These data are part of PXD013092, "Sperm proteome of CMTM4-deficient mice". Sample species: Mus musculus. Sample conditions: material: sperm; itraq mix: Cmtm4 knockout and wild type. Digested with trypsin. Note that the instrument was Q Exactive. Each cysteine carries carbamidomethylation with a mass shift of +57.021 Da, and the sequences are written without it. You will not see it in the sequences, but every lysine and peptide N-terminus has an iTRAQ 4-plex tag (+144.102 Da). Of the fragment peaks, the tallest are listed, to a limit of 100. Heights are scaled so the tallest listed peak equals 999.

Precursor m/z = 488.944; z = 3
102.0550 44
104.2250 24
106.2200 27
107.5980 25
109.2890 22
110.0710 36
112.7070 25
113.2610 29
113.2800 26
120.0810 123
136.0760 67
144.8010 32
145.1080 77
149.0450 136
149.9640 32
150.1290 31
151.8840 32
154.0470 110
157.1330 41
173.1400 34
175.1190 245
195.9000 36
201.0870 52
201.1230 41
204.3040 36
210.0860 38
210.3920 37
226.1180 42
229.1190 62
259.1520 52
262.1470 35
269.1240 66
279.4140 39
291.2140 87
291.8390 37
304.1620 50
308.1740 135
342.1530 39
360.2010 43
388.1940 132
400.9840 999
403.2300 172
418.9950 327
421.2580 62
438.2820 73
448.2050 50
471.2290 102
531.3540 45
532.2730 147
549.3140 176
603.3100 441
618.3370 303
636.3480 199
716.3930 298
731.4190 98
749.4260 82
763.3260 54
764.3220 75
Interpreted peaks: y1 = 175.12; y2 = 304.16; y3 = 403.23; y4 = 532.27; y5 = 603.31; y6 = 716.39; b1 = 308.17; b2 = 421.26; b3 = 549.31; b4 = 636.35; b5 = 749.43; b4-H2O = 618.34; b5-H2O = 731.42; internal AE = 201.09; internal SL = 201.12; internal EV = 229.12; imm E = 102.06; imm Y = 136.08; cleaved tag = 145.11
Sequence: YLQSLLAEVER 0.99
Mods: only the fixed ones
Elemental formula: C63[13C]3H109N16[15N]O20
Matched intensity: 46%
Cleavages seen: 10 of 10
Protein: Luc7-like protein 3 (Luc7l3, Q5SUF2)
Organism: Mus musculus
Precursor neutral mass: 1463.810 Da